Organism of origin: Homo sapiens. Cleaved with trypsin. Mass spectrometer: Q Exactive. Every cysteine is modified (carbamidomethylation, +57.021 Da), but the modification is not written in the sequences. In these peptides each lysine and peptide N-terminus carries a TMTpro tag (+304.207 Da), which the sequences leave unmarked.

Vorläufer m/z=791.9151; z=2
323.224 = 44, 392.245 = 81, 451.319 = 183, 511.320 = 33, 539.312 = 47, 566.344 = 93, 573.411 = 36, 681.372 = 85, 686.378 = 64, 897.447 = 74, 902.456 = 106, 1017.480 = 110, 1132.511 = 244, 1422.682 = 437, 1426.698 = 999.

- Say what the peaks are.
  m/z 451.319: y1
m/z 566.344: y2
m/z 681.372: y3
m/z 897.447: y5
m/z 392.245: b1
m/z 539.312: b2
m/z 686.378: b3
m/z 902.456: b5
m/z 1017.480: b6
m/z 1132.511: b7
m/z 511.320: a2

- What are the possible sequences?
  SFFTDDDK
Conf.: 99%
Lower-ranked matches: none

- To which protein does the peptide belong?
  Rho GDP-dissociation inhibitor 2 (ARHGDIB, P52566), residues 176 to 183.

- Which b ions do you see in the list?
  b1, b2, b3, b5, b6 and b7.

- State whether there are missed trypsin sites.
  None.